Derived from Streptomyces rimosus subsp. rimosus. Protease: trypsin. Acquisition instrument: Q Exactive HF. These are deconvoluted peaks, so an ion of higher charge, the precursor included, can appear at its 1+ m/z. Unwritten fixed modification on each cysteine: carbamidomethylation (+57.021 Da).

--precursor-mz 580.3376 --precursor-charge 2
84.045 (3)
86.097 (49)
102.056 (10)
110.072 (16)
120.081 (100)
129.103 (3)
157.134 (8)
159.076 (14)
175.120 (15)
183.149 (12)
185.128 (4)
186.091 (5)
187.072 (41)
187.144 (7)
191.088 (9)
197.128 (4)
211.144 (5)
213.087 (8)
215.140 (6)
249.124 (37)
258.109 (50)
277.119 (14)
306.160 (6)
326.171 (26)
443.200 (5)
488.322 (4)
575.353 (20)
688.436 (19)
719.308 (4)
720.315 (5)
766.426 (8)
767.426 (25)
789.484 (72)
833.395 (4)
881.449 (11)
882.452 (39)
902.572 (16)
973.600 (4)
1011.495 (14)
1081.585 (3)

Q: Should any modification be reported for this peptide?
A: None.

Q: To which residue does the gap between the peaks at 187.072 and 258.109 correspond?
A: Spacing 71.037 -> alanine (A), residue mass 71.037.

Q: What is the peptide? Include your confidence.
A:
1. DAAITLSSLLR, probability 99%

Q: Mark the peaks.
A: imm L/I 86.097; internal-AI-CO 157.134; a(2) 159.076; y(1) 175.120; internal-AI 185.128; b(2) 187.072; internal-IT-CO 187.144; internal-IT-H2O 197.128; internal-IT 215.140; b(3) 258.109; y(4) 488.322; y(5) 575.353; y(6) 688.436; y(7) 789.484; y(8) 902.572; y(9) 973.600

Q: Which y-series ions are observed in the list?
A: y1, y4, y5, y6, y7, y8 and y9.